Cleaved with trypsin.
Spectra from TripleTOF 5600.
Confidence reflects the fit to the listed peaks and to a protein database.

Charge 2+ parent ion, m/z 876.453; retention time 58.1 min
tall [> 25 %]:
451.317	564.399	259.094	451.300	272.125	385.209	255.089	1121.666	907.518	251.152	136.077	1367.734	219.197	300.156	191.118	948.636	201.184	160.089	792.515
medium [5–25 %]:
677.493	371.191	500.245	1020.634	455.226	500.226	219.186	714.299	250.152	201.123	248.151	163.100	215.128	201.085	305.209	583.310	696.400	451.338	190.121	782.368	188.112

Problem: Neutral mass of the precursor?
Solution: Multiplying (m/z − 1.00728) by 2 gives a neutral mass of 1750.891 Da.

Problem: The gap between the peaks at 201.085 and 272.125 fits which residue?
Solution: Taking the difference yields 71.040, in agreement with alanine (A), residue mass 71.037.

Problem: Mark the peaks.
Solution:
y1 +K(itraq8): 451.317
y2 +I: 564.399
y3 +I: 677.493
y4 +D: 792.515
y5 +D: 907.518
y6 +L: 1020.634
y7 +T: 1121.666
y9 +DM: 1367.734
b2 +(ac)-SA: 201.085
b3 +A: 272.125
b4 +L: 385.209
b5 +D: 500.226
b7-H2O: 714.299
internal-ALD: 300.156
internal-AALD: 371.191
cleaved tag: 305.209

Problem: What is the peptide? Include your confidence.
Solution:
1. (ac)-SAALDMTLDDIIK(itraq8) (confidence 0.99)